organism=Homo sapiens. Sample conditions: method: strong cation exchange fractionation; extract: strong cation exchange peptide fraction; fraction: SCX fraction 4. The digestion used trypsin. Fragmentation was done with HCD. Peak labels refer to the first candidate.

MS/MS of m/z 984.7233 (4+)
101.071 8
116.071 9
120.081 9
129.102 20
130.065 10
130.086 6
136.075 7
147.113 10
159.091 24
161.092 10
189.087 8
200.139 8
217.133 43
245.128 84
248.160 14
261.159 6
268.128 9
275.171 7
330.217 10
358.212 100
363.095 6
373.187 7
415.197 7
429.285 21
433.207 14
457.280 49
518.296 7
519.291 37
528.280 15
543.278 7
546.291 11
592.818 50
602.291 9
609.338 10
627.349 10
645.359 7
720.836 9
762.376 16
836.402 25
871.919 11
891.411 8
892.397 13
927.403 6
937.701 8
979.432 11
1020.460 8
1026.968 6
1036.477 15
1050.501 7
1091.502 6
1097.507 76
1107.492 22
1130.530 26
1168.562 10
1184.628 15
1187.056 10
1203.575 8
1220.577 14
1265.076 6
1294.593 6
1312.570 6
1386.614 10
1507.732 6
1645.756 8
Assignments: immonium Q at 101.071, immonium F at 120.081, y1-H2O at 129.102, y1-NH3 at 130.086, y1 at 147.113, a2 at 161.092, b2 at 189.087, b3-H2O at 268.128, y2 at 275.171, internal-PFI at 358.212, internal-PFQ at 373.187, b4-H2O at 415.197, b4 at 433.207, internal-PFIV at 457.280, a5 at 518.296, y4 at 519.291, b5-H2O at 528.280, b5 at 546.291, b6-H2O at 627.349, b6 at 645.359, y7 at 762.376, y8 at 891.411, y9 at 1020.460, y30+++ at 1097.507, y10 at 1107.492, y31+++ at 1130.530, y11 at 1220.577, y14 at 1507.732, y30++ at 1645.756
Shortlist:
* STPFIVPSSPTEQEGRQDKPMDTSVLSEEGGEPFQK via the M+1 peak (prob. 0.90)
PTMs: none
Elemental formula: C169H264N44O62S
Calculated mass: 3933.8578 Da
Share of listed intensity explained: 51%
Protein match: TP53-binding protein 1 (TP53BP1, Q12888)
Location: 372-407
Taxon: Homo sapiens
Neutral mass: 3934.864 Da (M+1 peak)